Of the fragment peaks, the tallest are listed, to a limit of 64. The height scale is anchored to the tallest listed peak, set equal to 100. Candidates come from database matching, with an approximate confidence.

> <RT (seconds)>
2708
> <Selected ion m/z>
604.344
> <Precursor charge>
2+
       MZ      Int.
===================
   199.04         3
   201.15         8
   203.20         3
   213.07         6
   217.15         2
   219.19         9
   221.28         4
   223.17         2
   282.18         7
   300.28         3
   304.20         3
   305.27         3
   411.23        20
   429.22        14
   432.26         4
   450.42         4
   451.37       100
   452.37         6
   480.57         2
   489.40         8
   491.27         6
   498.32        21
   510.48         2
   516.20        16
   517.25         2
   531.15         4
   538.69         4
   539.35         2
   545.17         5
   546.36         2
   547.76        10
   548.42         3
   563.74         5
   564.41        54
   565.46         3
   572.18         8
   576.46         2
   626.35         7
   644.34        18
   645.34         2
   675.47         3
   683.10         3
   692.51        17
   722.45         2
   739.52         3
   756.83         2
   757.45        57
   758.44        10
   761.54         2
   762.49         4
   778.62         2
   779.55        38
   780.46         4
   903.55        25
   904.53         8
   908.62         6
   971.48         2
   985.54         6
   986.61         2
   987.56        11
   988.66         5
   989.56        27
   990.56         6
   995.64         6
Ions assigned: 213.07 -> b2, 282.18 -> b3-H2O, 300.28 -> b3, 411.23 -> b4-H2O, 429.22 -> b4, 451.37 -> y1, 452.37 -> y1 M+1, 489.40 -> y6-H2O++, 498.32 -> y6++ or b5-H2O, 516.20 -> b5, 517.25 -> b5 M+1, 547.76 -> y7++, 564.41 -> y2, 565.46 -> y2 M+1, 626.35 -> b6-H2O, 644.34 -> b6, 645.34 -> b6 M+1, 675.47 -> y3-NH3, 692.51 -> y3, 757.45 -> b7, 758.44 -> b7 M+1, 761.54 -> y4-H2O, 762.49 -> y4-NH3, 779.55 -> y4, 780.46 -> y4 M+1, 908.62 -> y5, 995.64 -> y6
Shortlist:
  [+42.0106]-AVSESQLK[+304.2054], probability 0.99
Calculated monoisotopic mass: 1206.6763 Da
Backbone bonds with an ion: 7 of 7
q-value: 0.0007
Observed mass: 1206.673 Da

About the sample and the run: Sample: Rattus rattus. The peptides result from digestion with trypsin. The peptide ions were fragmented by CID; the mass spectrometer was LTQ Orbitrap Velos. The fragment scans are low resolution (about ±0.5 m/z).